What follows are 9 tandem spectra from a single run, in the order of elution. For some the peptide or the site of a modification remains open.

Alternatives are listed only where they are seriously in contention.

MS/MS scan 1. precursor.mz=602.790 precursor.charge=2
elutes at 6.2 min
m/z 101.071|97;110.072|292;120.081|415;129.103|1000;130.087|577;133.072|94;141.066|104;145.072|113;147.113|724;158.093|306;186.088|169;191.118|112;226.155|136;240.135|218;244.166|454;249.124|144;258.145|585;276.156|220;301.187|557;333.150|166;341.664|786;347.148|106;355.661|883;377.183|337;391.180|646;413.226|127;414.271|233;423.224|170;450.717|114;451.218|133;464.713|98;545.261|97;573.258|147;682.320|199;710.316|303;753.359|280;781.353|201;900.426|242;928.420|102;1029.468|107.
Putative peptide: NAARC[Carbamidomethyl]HAFEK as its M+1 isotope (0.99)
From protein: NADH dehydrogenase [ubiquinone] iron-sulfur protein 5 (Ndufs5, Q99LY9)
Interpreted peaks: y1 = 147.11 | y2 = 276.16 | y3 = 423.22 | y9++ = 545.26 | b2 = 186.09 | b4 = 413.23 | b5 = 573.26 | b6 = 710.32 | b6++ = 355.66 | b7 = 781.35 | b7++ = 391.18 | b8 = 928.42 | b8++ = 464.71 | y1-H2O = 129.10 | y1-NH3 = 130.09 | y2-H2O = 258.15 | b6-NH3++ = 347.15 | a2 = 158.09 | a6 = 682.32 | a7 = 753.36 | a8 = 900.43 | imm. H = 110.07 | imm. F = 120.08

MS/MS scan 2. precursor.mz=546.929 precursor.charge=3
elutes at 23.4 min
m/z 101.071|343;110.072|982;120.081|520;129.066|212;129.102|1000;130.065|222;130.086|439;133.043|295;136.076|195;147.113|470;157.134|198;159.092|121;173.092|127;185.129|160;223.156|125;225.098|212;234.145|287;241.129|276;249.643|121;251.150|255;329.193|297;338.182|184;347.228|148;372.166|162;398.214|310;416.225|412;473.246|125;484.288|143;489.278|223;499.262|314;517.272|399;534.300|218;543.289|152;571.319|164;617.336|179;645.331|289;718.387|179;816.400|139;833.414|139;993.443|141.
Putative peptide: RTASTQC[Carbamidomethyl]DFSHLSK as its M+1 isotope (0.99)
Interpreted peaks: y1 = 147.11 | y2 = 234.15 | y3 = 347.23 | y4 = 484.29 | y5 = 571.32 | y6 = 718.39 | y7 = 833.41 | y8 = 993.44 | b3 = 329.19 | b4 = 416.23 | b5 = 517.27 | b6 = 645.33 | y1-H2O = 129.10 | y1-NH3 = 130.09 | b2-NH3 = 241.13 | b4-H2O = 398.21 | b5-H2O = 499.26 | a5 = 489.28 | a6 = 617.34 | internal-TA = 173.09 | internal-HL-CO = 223.16 | internal-SH = 225.10 | internal-HL = 251.15 | internal-SHL = 338.18 | internal-FSH = 372.17 | imm. Q = 101.07 | imm. H = 110.07 | imm. F = 120.08 | imm. C(cam) = 133.04

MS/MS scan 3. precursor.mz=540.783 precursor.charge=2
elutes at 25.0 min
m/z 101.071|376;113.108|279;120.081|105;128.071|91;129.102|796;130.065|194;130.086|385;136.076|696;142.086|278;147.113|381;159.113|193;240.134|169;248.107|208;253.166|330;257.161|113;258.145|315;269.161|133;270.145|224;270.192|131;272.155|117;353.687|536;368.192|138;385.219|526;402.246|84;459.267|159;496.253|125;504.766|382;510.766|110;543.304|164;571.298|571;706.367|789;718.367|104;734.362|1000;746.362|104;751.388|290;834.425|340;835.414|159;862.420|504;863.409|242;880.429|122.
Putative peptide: VTGGRNGYGAK as its M+1 isotope (0.40) or SFRNGVGSGAK as its M+1 isotope (0.20) or VTGGRN[Deamidated]GYGAK (0.15) or something else (0.25)
Interpreted peaks (first sequence): y1 = 147.11 | b3 = 258.15 | b9 = 862.42 | y1-H2O = 129.10 | y1-NH3 = 130.09 | y3-H2O = 257.16 | b3-H2O = 240.13 | a9 = 834.43 | imm. Y = 136.08

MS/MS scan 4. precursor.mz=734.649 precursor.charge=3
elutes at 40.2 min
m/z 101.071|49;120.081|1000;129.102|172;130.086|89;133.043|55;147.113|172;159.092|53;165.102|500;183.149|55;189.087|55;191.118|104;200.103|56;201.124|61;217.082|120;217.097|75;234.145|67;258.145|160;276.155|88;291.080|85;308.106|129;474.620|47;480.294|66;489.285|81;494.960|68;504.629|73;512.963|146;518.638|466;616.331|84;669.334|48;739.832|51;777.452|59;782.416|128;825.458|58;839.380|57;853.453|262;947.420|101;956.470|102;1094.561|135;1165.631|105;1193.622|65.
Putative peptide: FC[Carbamidomethyl]SEAQFEC[Carbamidomethyl]QNHRC[Carbamidomethyl]ISK as its M+1 isotope (0.90)
From protein: Prolow-density lipoprotein receptor-related protein 1 (Lrp1, Q91ZX7)
Interpreted peaks: y1 = 147.11 | y2 = 234.15 | y11++ = 739.83 | y13++ = 839.38 | y15++ = 947.42 | b2 = 308.11 | y1-H2O = 129.10 | y1-NH3 = 130.09 | imm. Q = 101.07 | imm. F = 120.08 | imm. C(cam) = 133.04

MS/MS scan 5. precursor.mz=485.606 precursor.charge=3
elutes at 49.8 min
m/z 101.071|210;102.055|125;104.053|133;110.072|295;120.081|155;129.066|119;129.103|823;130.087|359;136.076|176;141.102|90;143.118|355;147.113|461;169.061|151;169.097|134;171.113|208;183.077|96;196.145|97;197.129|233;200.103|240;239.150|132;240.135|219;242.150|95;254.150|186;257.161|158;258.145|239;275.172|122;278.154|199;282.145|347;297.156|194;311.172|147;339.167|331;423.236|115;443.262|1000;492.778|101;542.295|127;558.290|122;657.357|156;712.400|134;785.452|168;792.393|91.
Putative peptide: EGLGLAQKVDPAQK as its M+1 isotope (0.99)
From protein: CCR4-NOT transcription complex subunit 3 (Cnot3, Q8K0V4)
Interpreted peaks: y1 = 147.11 | y2 = 275.17 | y4 = 443.26 | y5 = 558.29 | y6 = 657.36 | y7 = 785.45 | y9++ = 492.78 | y1-H2O = 129.10 | y1-NH3 = 130.09 | y2-H2O = 257.16 | y2-NH3 = 258.15 | b2-H2O = 169.06 | b3-H2O = 282.15 | b4-H2O = 339.17 | a1 = 102.06 | internal-PA-CO = 141.10 | internal-GL-CO = 143.12 | internal-PA = 169.10 | internal-GL = 171.11 | internal-AQ = 200.10 | internal-GLA = 242.15 | internal-PAQ = 297.16 | imm. Q = 101.07

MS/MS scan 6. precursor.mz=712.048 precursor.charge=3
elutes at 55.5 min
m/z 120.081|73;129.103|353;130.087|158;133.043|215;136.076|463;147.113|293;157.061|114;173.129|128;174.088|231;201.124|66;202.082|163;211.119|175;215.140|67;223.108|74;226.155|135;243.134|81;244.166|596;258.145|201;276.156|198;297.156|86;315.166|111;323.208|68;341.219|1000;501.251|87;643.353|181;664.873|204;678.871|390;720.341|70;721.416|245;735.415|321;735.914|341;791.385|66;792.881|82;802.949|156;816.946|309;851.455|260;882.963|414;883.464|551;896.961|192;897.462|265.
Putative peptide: ARAALTSARTTANAIYC[Carbamidomethyl]PPK as its M+1 isotope (0.90)
From protein: 26S proteasome non-ATPase regulatory subunit 11 (Psmd11, Q8BG32)
Interpreted peaks: y1 = 147.11 | y2 = 244.17 | y3 = 341.22 | y4 = 501.25 | b13++ = 643.35 | b14++ = 678.87 | b15++ = 735.42 | b16++ = 816.95 | b17++ = 896.96 | y1-H2O = 129.10 | y1-NH3 = 130.09 | y2-H2O = 226.16 | y3-H2O = 323.21 | b2-NH3 = 211.12 | internal-LT = 215.14 | imm. C(cam) = 133.04 | imm. Y = 136.08 | b15++ M+1 = 735.91 | b17++ M+1 = 897.46

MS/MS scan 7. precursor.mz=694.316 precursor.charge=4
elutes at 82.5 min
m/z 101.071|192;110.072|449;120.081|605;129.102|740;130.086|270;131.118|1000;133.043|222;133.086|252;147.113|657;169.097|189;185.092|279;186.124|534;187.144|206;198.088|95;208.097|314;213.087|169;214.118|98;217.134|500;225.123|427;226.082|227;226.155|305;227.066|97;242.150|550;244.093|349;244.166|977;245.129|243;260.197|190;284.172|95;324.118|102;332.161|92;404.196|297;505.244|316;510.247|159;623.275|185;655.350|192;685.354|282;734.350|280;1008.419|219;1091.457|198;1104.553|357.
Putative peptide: LQDPFSVYRC[Carbamidomethyl]HTIM[Oxidation]NC[Carbamidomethyl]TQTC[Carbamidomethyl]PK as its M+2 isotope (0.90)
From protein: Succinate dehydrogenase [ubiquinone] iron-sulfur subunit, mitochondrial (Sdhb, Q9CQA3)
Interpreted peaks: y1 = 147.11 | y2 = 244.17 | y3 = 404.20 | y4 = 505.24 | y6 = 734.35 | y8 = 1008.42 | b2 = 242.15 | y1-H2O = 129.10 | y1-NH3 = 130.09 | y2-H2O = 226.16 | y9-CH4SO = 1091.46 | b2-NH3 = 225.12 | internal-PFS = 332.16 | imm. Q = 101.07 | imm. H = 110.07 | imm. F = 120.08 | imm. C(cam) = 133.04

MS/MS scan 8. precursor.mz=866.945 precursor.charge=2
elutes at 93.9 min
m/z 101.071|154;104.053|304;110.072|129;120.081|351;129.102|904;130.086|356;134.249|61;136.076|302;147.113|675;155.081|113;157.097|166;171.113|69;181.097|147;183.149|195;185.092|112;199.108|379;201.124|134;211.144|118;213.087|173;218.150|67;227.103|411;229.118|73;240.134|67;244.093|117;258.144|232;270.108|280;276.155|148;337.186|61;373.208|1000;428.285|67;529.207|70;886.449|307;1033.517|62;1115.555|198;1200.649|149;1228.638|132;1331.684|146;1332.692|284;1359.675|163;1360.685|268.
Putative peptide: AQNNAERIFALMPEK as its M+1 isotope (0.80) or something else (0.20)
Interpreted peaks: y1 = 147.11 | y2 = 276.16 | y3 = 373.21 | b10 = 1115.56 | b11 = 1228.64 | b12 = 1359.68 | y1-H2O = 129.10 | y1-NH3 = 130.09 | y2-H2O = 258.14 | a11 = 1200.65 | a12 = 1331.68 | imm. Q = 101.07 | imm. M = 104.05 | imm. F = 120.08 | a12 M+1 = 1332.69 | b12 M+1 = 1360.69

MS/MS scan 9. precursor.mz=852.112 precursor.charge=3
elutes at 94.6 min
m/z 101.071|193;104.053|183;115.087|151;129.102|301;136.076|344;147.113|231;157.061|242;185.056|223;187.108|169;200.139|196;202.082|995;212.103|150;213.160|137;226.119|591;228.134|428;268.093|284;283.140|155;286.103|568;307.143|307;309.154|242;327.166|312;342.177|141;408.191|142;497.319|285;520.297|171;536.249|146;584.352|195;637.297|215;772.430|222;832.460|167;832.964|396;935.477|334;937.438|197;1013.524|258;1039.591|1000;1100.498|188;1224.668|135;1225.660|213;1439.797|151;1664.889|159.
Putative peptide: DSTMNLNIPQTLGQPGLTSSPPRK as its M+2 isotope (0.85) or something else (0.15)
From protein: FYVE, RhoGEF and PH domain-containing protein 4 (Fgd4, Q91ZT5)
Interpreted peaks: y1 = 147.11 | y4 = 497.32 | y5 = 584.35 | y7 = 772.43 | y10 = 1039.59 | y10++ = 520.30 | y12 = 1224.67 | y16++ = 832.46 | y1-H2O = 129.10 | b2-H2O = 185.06 | b3-H2O = 286.10 | internal-GQP = 283.14 | internal-PQT-H2O = 309.15 | internal-PQT = 327.17 | internal-NLN = 342.18 | imm. Q = 101.07 | imm. M = 104.05 | y16++ M+1 = 832.96

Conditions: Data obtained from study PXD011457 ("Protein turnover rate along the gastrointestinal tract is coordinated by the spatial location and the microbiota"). Species sampled: Mus musculus. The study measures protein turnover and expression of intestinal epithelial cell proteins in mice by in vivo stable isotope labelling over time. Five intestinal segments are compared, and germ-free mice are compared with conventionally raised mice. Sample details: fraction: SAX fraction pH 11. Digestion enzyme: trypsin. How were the ions fragmented? By HCD.